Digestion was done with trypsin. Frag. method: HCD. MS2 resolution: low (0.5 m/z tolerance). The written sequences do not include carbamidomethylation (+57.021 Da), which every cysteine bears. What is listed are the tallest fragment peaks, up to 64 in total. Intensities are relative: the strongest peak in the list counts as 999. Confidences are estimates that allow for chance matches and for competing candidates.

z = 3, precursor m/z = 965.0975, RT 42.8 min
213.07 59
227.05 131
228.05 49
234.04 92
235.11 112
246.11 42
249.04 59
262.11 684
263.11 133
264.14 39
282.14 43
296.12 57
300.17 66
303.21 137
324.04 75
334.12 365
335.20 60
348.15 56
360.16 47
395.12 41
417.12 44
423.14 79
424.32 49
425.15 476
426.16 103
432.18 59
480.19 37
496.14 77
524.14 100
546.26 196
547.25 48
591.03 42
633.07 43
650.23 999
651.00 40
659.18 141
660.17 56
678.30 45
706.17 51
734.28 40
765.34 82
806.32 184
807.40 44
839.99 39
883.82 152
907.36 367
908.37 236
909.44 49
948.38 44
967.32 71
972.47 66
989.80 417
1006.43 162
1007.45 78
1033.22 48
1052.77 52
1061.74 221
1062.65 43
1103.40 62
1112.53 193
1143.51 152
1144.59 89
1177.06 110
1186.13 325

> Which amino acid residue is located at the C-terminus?
R = arginine.

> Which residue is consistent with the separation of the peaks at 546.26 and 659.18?
The spacing of 112.92 matches leucine or isoleucine (L/I), whose residue mass is 113.08.

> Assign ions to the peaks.
y2 +AR = 246.11 | y3 +G = 303.21 | y4 +E = 432.18 | y5 +N = 546.26 | y6 +I = 659.18 | y7 +F = 806.32 | y8 +T = 907.36 | y9 +V = 1006.43 | y10 +H = 1143.51 | y14²⁺ = 839.99 | y15²⁺ +S = 883.82 | y17²⁺ +PD = 989.80 | y19²⁺ +GS = 1061.74 | b2 +TC = 262.11 | b3 +Y = 425.15 | b4 +V = 524.14 | a2 = 234.04 | b3 isotope = 426.16 | y5 isotope = 547.25 | y6 isotope = 660.17 | y7 isotope = 807.40 | y8 isotope = 908.37 | y9 isotope = 1007.45 | y10 isotope = 1144.59

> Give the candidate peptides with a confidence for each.
TCYVFTGSPDSYQDEHVTFINEGAR (confidence 0.99)